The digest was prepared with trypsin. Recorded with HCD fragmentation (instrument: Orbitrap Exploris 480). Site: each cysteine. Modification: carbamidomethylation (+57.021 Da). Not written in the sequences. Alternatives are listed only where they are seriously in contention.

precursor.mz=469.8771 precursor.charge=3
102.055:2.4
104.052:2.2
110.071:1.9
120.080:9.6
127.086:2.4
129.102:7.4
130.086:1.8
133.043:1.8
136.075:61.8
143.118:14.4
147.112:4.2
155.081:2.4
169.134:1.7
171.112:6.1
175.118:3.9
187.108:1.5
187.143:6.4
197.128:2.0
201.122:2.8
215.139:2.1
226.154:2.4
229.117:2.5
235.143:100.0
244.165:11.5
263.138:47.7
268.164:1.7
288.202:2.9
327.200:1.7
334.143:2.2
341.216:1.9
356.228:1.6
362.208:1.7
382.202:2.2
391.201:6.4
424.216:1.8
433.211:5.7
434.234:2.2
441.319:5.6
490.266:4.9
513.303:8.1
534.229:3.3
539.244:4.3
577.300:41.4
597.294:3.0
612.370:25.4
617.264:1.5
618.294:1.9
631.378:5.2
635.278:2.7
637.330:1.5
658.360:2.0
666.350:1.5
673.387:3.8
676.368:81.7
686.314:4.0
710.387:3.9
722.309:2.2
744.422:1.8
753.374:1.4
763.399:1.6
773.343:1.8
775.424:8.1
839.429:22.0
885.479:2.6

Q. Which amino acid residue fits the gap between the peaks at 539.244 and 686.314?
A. The distance between the peaks is 147.070, which fits the residue mass of phenylalanine (F), 147.068.

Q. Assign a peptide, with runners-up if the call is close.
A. FRDDTSFDNYK
Estimated confidence: very high

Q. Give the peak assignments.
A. 136.075 [Imm-Y], 120.080 [Imm-F], 129.102 [y1-H2O], 539.244 [y4], 147.112 [y1], 686.314 [y5], 534.229 [b4], 635.278 [b5], 722.309 [b6], 424.216 [y3], 773.343 [y6], 130.086 [y1-NH3], 617.264 [b5-H2O]

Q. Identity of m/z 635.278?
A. The ion b5 accounts for m/z 635.278: the first 5 residues (FRDDT), charge 1+.